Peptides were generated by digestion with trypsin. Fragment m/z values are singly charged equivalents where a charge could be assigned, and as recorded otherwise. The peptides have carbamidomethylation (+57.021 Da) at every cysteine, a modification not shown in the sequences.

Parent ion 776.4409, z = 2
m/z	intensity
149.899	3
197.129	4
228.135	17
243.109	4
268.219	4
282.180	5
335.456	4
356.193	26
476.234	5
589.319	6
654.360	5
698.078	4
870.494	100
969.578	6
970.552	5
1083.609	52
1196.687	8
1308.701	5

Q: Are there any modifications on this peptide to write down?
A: The answer is no.

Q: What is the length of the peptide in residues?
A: Its length is 14 residues.

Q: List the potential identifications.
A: INQINVPALLEEAK
Confidence: almost certain, 99%

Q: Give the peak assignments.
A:
  197.129 int. VP
  228.135 b2
  243.109 int. NQ
  282.180 int. PAL
  356.193 b3
  476.234 y4
  589.319 y5
  654.360 y12-NH3^2
  870.494 y8
  1083.609 y10
  1196.687 y11